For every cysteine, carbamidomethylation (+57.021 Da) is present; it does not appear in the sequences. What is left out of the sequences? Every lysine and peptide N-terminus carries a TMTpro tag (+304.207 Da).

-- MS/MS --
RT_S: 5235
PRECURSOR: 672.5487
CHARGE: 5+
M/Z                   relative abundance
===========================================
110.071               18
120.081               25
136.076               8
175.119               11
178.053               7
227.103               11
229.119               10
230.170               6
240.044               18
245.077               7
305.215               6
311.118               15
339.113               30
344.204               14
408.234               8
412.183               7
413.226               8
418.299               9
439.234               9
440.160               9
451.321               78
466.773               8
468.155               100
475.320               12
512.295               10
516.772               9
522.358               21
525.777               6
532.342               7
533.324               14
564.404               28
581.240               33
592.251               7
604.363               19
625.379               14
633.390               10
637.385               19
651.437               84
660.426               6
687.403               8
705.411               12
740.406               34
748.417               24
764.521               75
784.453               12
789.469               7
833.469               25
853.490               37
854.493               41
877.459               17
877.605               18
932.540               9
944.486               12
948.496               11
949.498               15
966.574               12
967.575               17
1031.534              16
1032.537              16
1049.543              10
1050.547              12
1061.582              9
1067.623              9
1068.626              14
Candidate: IDATQVEVNPFGETPEGQVVCFDAK
Reliability: very strong, 99%
Other candidates: nothing close
Elemental formula: C136[13C]14H234N32[15N]4O48S; Error: +0.7 ppm; Intensity explained: 24%; Bond coverage: 12 of 24; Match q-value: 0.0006; Species: Mus musculus; Precursor neutral mass: 3357.707 Da; Residues the ladder does not order: V8-V20
Matched peaks: 120.081 is immonium F; 305.215 is cleaved tag; 412.183 is internal PEGQ; 418.299 is b1; 451.321 is y1; 522.358 is y2; 533.324 is b2; 604.363 is b3; 637.385 is y3; 687.403 is b4-H2O; 705.411 is b4; 784.453 is y4; 833.469 is b5; 932.540 is b6; 944.486 is y5; 1061.582 is b7

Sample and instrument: Species listed for the study: Acyrthosiphon pisum and Mus musculus. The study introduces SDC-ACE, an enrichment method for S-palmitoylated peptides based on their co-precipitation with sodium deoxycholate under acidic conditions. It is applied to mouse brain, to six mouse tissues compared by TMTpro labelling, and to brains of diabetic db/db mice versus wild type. Sample conditions: material: tissue membrane protein fraction (pooled TMT mix of six tissues); tmt channels: kidney, heart, brain, liver, brown adipose tissue, white adipose tissue (2 replicates each), tissue mixture; extract: SDC-ACE enriched de-palmitoylated peptides; method: TMTpro labelling, high pH RP fractionation, Orbitrap Exploris 480, HCD; fraction: high pH fraction 04. Protein digestion was performed with trypsin. Peptides were fragmented with HCD.